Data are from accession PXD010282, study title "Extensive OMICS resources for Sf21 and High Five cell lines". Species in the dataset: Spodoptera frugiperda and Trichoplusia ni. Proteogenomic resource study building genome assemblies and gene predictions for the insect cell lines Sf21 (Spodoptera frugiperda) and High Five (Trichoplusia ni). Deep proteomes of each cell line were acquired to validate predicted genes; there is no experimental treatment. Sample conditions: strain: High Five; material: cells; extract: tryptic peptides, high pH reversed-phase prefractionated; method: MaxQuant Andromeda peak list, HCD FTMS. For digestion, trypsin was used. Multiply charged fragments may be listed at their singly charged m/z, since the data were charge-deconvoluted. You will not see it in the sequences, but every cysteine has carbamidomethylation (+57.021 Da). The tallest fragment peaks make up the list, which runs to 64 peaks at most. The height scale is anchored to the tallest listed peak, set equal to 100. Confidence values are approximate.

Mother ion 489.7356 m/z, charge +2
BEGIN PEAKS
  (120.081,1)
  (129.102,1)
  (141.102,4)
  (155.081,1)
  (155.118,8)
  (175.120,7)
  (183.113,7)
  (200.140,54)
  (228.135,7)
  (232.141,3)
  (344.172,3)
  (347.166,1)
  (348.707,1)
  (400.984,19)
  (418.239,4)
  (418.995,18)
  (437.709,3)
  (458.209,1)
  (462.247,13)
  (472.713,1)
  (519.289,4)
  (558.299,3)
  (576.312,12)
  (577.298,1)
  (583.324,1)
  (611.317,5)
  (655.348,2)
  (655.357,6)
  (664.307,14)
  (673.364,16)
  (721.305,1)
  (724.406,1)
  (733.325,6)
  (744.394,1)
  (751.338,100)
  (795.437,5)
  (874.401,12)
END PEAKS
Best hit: NISSDTWR
Posterior probability: 95%
Theoretical neutral mass: 977.4567 Da
Precursor error: -0.0 ppm
Bond coverage: 4 of 7
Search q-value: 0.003
Protein's organism: Trichoplusia ni
Stretches of unproven order: N1-I2, S4-D5, T6-W7
Fragment ions: 175.120 y1 | 462.247 y3 | 664.307 y5 | 751.338 y6 | 228.135 b2 | 344.172 y2-NH3 | 733.325 y6-H2O | 200.140 a2